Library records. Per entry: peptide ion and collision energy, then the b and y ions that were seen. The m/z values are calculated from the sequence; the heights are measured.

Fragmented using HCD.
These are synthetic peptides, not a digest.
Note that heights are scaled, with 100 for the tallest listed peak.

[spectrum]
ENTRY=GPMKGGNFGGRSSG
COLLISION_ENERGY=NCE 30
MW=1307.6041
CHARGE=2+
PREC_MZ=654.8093
#Ion m/z	height	Ion
155.08	25	b2
286.12	11	b3
414.22	9	b4
463.23	3	y5
471.24	6	b5
512.25	45	y11(2+)
520.25	10	y6
528.26	2	b6
530.26	5	b11(2+)
573.78	3	b12(2+)
577.77	7	y12(2+)
617.29	5	b13(2+)
626.30	11	y13(2+)
642.30	3	b7
667.32	7	y7
781.36	6	y8
789.37	3	b8
838.38	16	y9
846.39	1	b9
895.40	100	y10
1023.50	19	y11
1154.54	12	y12

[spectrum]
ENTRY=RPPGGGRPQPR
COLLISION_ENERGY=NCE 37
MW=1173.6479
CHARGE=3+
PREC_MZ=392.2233
#Ion m/z	height	Ion
175.12	25	y1
249.15	10	y4(2+)
254.16	18	b2
261.64	4	b6(2+)
272.17	37	y2
339.69	16	b7(2+)
384.22	4	y7(2+)
388.22	4	b8(2+)
400.23	10	y3
408.24	4	b4
412.73	16	y8(2+)
452.25	15	b9(2+)
461.25	100	y9(2+)
465.26	8	b5
497.28	78	y4
500.78	7	b10(2+)
509.78	45	y10(2+)
522.28	27	b6
824.45	3	y8
921.50	9	y9
1018.55	1	y10

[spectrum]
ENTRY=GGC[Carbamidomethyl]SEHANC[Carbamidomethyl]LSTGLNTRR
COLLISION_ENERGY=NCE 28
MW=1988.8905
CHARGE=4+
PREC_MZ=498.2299
#Ion m/z	height	Ion
115.05	12	b2
175.12	5	y1
275.08	9	b3
350.13	1	b7(2+)
358.71	6	y6(2+)
393.21	1	y10(3+)
407.15	3	b8(2+)
409.24	17	y7(2+)
452.75	100	y8(2+)
487.17	5	b9(2+)
500.59	29	y13(3+)
509.29	28	y9(2+)
543.60	7	y14(3+)
572.61	64	y15(3+)
589.31	17	y10(2+)
625.96	54	y16(3+)
644.96	3	y17(3+)
646.33	16	y11(2+)
681.85	18	y12(2+)
699.25	3	b7
750.38	9	y13(2+)
813.29	4	b8
973.33	4	b9

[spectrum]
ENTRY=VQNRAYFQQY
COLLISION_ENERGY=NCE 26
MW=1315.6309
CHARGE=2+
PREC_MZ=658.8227
#Ion m/z	height	Ion
182.08	15	y1
228.13	15	b2
310.14	32	y2
342.18	2	b3
366.69	2	b6(2+)
438.20	6	y3
440.23	9	b7(2+)
498.28	10	b4
504.26	37	b8(2+)
568.29	27	b9(2+)
569.32	16	b5
585.27	5	y4
609.29	1	y9(2+)
732.38	71	b6
748.33	1	y5
879.45	79	b7
975.47	2	y7
1007.51	100	b8
1089.51	17	y8
1135.56	12	b9
1217.57	2	y9

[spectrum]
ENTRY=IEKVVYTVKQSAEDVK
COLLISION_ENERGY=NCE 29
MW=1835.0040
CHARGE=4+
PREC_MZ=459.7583
#Ion m/z	height	Ion
147.11	38	y1
243.13	12	b2
246.18	100	y2
285.19	4	b5(2+)
361.21	11	y3
366.72	3	b6(2+)
371.23	6	b3
417.24	4	b7(2+)
423.22	3	y11(3+)
425.92	2	b11(3+)
452.74	25	y8(2+)
470.30	19	b4
490.25	19	y4
502.27	18	y9(2+)
530.95	1	b14(3+)
531.97	11	y14(3+)
552.80	52	y10(2+)
561.29	11	y5
563.97	2	b15(3+)
574.98	17	y15(3+)
594.85	2	b10(2+)
634.33	43	y11(2+)
638.37	3	b11(2+)
648.32	21	y6
673.89	2	b12(2+)
683.86	14	y12(2+)
732.43	5	b6
733.40	19	y13(2+)
738.41	2	b13(2+)
776.38	16	y7
795.92	1	b14(2+)
833.48	4	b7
904.47	12	y8
932.55	2	b8
1003.54	2	y9

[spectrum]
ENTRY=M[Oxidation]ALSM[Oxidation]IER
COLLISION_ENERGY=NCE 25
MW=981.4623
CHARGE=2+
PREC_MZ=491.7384
#Ion m/z	height	Ion
175.12	8	y1
219.08	55	b2
304.16	14	y2
326.16	2	y5(2+)
332.16	40	b3
382.70	9	y6(2+)
417.25	12	y3
418.22	4	y7(2+)
419.20	5	b4
564.28	12	y4
651.31	100	y5
764.40	76	y6
808.36	1	b7
835.43	21	y7

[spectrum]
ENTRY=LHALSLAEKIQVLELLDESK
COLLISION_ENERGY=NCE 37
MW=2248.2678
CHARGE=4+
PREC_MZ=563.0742
#Ion m/z	height	Ion
147.11	17	y1
234.14	63	y2
251.15	100	b2
261.66	1	b5(2+)
296.15	3	y5(2+)
322.19	67	b3
352.69	2	y6(2+)
353.72	1	b7(2+)
363.19	29	y3
435.27	22	b4
478.21	80	y4
482.28	7	b9(2+)
515.29	2	y13(3+)
522.30	31	b5
538.83	14	b10(2+)
591.30	91	y5
602.86	32	b11(2+)
635.39	30	b6
652.39	22	b12(2+)
704.38	63	y6
706.42	27	b7
707.91	3	y12(2+)
708.93	5	b13(2+)
772.43	2	y13(2+)
773.45	2	b14(2+)
833.43	55	y7
835.47	38	b8
946.51	11	y8
963.56	9	b9
1045.58	4	y9
1076.65	6	b10
1173.64	5	y10
1204.70	3	b11
1286.72	2	y11
1303.77	1	b12

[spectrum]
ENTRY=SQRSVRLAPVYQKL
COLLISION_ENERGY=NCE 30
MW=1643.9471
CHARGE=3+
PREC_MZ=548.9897
#Ion m/z	height	Ion
132.10	4	y1
260.20	18	y2
357.70	2	b6(2+)
449.76	6	b8(2+)
498.29	1	b9(2+)
547.83	51	b10(2+)
629.36	65	b11(2+)
693.39	100	b12(2+)
747.44	1	y6
757.43	10	b13(2+)

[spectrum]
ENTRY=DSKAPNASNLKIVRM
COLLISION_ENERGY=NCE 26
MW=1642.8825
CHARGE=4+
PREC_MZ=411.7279
#Ion m/z	height	Ion
150.06	74	y1
203.07	8	b2
259.66	2	y4(2+)
306.16	6	y2
307.15	7	b6(2+)
323.71	4	y5(2+)
331.16	6	b3
344.54	4	y9(3+)
380.25	8	y6(2+)
402.20	43	b4
405.23	16	y3
414.90	23	y11(3+)
437.27	40	y7(2+)
438.58	4	y12(3+)
480.79	68	y8(2+)
481.28	70	y13(3+)
498.95	4	b14(3+)
499.25	10	b5
510.29	33	y14(3+)
516.31	100	y9(2+)
518.31	34	y4
573.33	33	y10(2+)
621.85	46	y11(2+)
646.41	17	y5
657.37	32	y12(2+)
759.49	7	y6
1031.60	2	y9

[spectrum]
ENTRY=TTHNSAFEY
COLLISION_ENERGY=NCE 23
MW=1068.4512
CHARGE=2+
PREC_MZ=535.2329
#Ion m/z	height	Ion
182.08	100	y1
306.64	2	b6(2+)
311.12	15	y2
340.16	2	b3
380.17	6	b7(2+)
444.70	30	b8(2+)
454.20	4	b4
458.19	6	y3
541.24	5	b5
612.27	27	b6
759.34	46	b7
888.38	75	b8

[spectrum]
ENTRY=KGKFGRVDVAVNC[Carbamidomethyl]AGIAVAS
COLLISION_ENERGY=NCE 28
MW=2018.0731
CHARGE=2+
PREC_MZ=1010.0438
#Ion m/z	height	Ion
177.09	3	y2
314.22	1	b3
636.36	1	b12(2+)
716.38	5	b13(2+)
751.90	13	b14(2+)
773.48	2	b7
779.90	2	y16(2+)
780.41	39	b15(2+)
836.95	62	b16(2+)
872.47	100	b17(2+)
888.51	7	b8
917.49	1	y18(2+)
922.00	87	b18(2+)
946.00	3	y19(2+)
957.52	54	b19(2+)
987.57	5	b9
1058.61	5	b10
1157.68	9	b11
1271.72	3	b12

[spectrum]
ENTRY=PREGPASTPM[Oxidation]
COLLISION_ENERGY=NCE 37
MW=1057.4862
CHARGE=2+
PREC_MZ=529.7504
#Ion m/z	height	Ion
166.05	24	y1
254.16	5	b2
263.11	100	y2
304.66	1	b6(2+)
364.15	3	y3
383.20	2	b3
440.23	2	b4
608.32	14	b6
695.35	8	b7
796.39	25	b8